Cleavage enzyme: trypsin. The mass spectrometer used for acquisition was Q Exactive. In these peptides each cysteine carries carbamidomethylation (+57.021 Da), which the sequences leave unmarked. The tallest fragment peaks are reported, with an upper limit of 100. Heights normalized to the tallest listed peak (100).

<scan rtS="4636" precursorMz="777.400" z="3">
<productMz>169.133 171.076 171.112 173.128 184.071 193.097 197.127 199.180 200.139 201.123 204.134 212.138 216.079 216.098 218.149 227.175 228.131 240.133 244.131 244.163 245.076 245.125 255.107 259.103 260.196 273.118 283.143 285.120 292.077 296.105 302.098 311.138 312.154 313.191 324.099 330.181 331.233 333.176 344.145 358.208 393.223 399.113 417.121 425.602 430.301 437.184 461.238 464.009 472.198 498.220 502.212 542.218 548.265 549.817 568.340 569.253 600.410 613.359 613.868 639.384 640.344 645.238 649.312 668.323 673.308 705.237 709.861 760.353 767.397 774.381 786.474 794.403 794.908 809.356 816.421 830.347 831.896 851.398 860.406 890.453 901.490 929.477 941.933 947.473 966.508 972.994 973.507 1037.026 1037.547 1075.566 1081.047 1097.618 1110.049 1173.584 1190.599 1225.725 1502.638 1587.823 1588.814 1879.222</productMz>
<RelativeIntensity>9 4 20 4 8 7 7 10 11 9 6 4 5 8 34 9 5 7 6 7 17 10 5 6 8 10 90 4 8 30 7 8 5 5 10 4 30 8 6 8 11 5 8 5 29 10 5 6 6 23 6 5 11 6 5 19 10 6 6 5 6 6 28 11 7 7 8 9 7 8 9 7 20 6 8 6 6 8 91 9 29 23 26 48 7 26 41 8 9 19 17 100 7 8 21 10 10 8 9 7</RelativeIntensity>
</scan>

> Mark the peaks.
171.112,b2
216.098,int(SGA)
240.133,b3-H2O
259.103,int(SGN)
260.196,y2
273.118,int(GSGA)
302.098,int(DAD)
312.154,int(PVD)
331.233,y3
430.301,y4
498.220,int(PVDAD)
569.253,int(PVDADA)
600.410,y6
613.359,y12++
786.474,y8
794.403,y15++
901.490,y9
929.477,y18++
941.933,b20-H2O++
972.994,y19++
1037.026,y21++
1097.618,y11
1225.725,y12
1587.823,y15
1588.814,y15 isotope

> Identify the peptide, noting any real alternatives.
* LGSGASGNVCMAKPVDADAVVAIK, 0.99

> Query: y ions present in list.
y2, y3, y4, y6, y8, y9, y11, y12, y15, y18, y19 and y21.

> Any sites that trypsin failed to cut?
Count: 0.

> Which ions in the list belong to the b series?
b2.

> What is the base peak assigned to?
The signal at m/z 1097.618 is annotated y11: the last 11 residues (PVDADAVVAIK), charge 1+.